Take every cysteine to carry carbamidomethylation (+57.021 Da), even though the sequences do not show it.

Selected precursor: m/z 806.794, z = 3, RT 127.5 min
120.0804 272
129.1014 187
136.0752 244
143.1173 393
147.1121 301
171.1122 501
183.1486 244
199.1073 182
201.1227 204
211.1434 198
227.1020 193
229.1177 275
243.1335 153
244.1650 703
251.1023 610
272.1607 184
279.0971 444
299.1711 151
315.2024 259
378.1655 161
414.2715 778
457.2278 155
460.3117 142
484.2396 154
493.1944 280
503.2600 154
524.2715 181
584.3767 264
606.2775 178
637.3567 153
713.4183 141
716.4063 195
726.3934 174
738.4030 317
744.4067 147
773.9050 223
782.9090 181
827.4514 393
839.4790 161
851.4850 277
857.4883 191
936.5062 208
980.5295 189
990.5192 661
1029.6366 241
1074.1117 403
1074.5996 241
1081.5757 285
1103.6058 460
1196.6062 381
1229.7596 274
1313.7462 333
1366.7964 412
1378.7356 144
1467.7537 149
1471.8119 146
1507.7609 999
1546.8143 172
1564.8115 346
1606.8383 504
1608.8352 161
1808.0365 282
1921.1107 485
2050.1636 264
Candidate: AVTPELAEQLHSIFLEVIIAPK
P(correct): 0.99
Other possibilities: none
Modified residues: none | Calculated mass: 2417.3570 Da | Intensity explained: 29% | Bonds covered: 11 of 21
Explained peaks:
  147.1121 y1
  244.1650 y2
  315.2024 y3
  1029.6366 y9
  1229.7596 y11
  1366.7964 y12
  1808.0365 y16
  1921.1107 y17
  2050.1636 y18
  1074.1117 y19 2+
  716.4063 y19 3+
  171.1122 b2
  272.1607 b3
  129.1014 y1-H2O
  143.1173 a2
  120.0804 F immonium
Probably mixed in: LQGLGAGFIPGTLNTEIYDSIIK/3 at m/z 807.44, with b3 299.1711, y4 460.3117, y6 738.4030, b8 744.4067, y7 851.4850, b9 857.4883, y8 980.5295, y9 1081.5757

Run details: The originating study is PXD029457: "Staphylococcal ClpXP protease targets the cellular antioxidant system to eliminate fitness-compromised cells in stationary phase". Sample organism: Staphylococcus aureus. Protease used: trypsin. MS used: Orbitrap Fusion Lumos.